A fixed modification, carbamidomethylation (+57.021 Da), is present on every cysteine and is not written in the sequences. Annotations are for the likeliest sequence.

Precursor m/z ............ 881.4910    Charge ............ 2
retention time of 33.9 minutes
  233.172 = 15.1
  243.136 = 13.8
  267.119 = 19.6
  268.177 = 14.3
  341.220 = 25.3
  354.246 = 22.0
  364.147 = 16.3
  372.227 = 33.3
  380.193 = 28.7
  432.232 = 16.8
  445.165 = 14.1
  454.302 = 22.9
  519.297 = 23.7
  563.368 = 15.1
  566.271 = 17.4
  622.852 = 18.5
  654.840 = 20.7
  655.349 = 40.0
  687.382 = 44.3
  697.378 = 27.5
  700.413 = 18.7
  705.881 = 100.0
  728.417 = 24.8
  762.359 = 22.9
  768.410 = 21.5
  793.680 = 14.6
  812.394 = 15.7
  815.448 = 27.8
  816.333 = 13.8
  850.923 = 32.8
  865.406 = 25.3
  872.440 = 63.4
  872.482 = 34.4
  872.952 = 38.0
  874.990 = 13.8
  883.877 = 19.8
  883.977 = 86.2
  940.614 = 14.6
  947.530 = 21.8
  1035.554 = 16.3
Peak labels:
ion	m/z
y7	687.382
precursor-H2O++	872.482
y4	372.227
b7	815.448
b3	341.220
b6	728.417
y5	519.297
b4	454.302
y9	947.530
y14++	768.410
y12++	654.840
Suggested sequence: IINIHHSFLPAFPGAK
Estimated confidence: very strong, 99%
Runners-up: none found
PTMs: none
Molecular formula: C85H128N22O19
Theoretical neutral mass: 1760.9726 Da
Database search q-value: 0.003
Neutral mass: 1760.967 Da
Order not shown by the fragments: F8-L9, P10-A11, P13-K16

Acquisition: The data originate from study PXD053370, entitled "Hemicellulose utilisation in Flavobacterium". The analysed material came from Flavobacterium sp. F52. Recorded for this sample: strain: DSM2064 (UW101); material: whole cells; medium: minimal A medium with xyloglucan. Enzyme used for proteolysis: trypsin. The instrument used was Orbitrap Fusion.